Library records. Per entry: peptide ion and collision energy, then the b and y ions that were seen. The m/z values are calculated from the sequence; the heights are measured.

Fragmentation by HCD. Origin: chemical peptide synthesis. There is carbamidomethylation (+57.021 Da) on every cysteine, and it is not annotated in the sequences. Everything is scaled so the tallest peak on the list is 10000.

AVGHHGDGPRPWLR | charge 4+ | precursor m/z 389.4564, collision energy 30
(171.113,700) b_2, (175.119,1600) y_1, (286.171,200) y_4²⁺, (288.203,200) y_2, (397.544,1700) y_10³⁺, (412.748,200) y_6²⁺
(441.259,10000) y_7²⁺, (443.230,1200) y_11³⁺, (462.238,2100) y_12³⁺, (474.282,100) y_3, (495.260,800) y_13³⁺, (498.772,300) y_8²⁺
(527.283,4099) y_9²⁺, (571.335,1400) y_4, (595.812,9800) y_10²⁺, (664.342,200) y_11²⁺, (692.853,300) y_12²⁺, (881.510,100) y_7

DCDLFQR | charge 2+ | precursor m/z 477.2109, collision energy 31
(175.119,1700) y_1, (276.065,2400) b_2, (303.178,1899) y_2, (391.092,2800) b_3, (419.697,400) y_6²⁺, (450.246,5098) y_3
(504.176,200) b_4, (563.330,4600) y_4, (678.357,10000) y_5, (838.388,200) y_6

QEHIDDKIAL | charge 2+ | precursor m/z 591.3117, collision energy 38
(132.102,10000) y_1, (203.139,7612) y_2, (258.108,1791) b_2, (395.167,7017) b_3, (490.246,1940) b_8²⁺, (508.251,2388) b_4
(623.278,1791) b_5, (738.305,4924) b_6, (866.400,2837) b_7

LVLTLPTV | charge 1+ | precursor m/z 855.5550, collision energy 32
(213.160,5493) b_2, (219.134,1549) y_2, (316.187,10000) y_3, (326.244,2676) b_3, (427.292,5776) b_4, (429.271,1691) y_4
(540.376,845) b_5